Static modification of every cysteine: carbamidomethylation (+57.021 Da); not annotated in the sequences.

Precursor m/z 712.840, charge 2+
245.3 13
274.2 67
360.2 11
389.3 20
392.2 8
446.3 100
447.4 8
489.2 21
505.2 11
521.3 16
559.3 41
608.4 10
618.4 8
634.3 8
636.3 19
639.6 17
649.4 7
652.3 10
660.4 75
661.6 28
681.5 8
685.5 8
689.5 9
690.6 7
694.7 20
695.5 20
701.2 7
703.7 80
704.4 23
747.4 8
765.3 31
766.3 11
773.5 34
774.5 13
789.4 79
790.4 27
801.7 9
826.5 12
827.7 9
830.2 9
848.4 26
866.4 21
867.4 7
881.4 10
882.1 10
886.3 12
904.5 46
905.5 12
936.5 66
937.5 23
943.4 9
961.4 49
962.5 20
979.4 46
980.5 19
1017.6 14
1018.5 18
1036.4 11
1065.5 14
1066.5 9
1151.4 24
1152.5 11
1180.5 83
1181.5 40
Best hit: LMDEFETIGDVR
Est. probability: 0.99
Modified residues: none
Calculated monoisotopic mass: 1423.6653 Da
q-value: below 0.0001
Measured neutral mass: 1423.665 Da
Stretches of unproven order: L1-M2, V11-R12
Annotated peaks:
b(2) 245.3
y(2) 274.2
b(3) 360.2
y(3) 389.3
y(4) 446.3
y(4) isotope 447.4
b(4) 489.2
y(5) 559.3
a(5) 608.4
b(5)-H2O 618.4
b(5) 636.3
y(6) 660.4
y(6) isotope 661.6
precursor-H2O++ 703.7
b(6) 765.3
b(6) isotope 766.3
y(7) 789.4
y(7) isotope 790.4
b(7)-H2O 848.4
b(7) 866.4
b(7) isotope 867.4
y(8) 936.5
y(8) isotope 937.5
b(8)-H2O 961.4
b(8)-H2O isotope 962.5
b(8) 979.4
b(8) isotope 980.5
b(9)-H2O 1018.5
b(9) 1036.4
y(9) 1065.5
y(9) isotope 1066.5
b(10) 1151.4
b(10) isotope 1152.5
y(10) 1180.5
y(10) isotope 1181.5

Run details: Species sampled: Magallana gigas. Conditions of this sample: material: gill mitochondria; extract: phosphoprotein-enriched mitochondrial proteins. Enzyme used for proteolysis: trypsin. The fragment scans are low resolution (about ±0.5 m/z).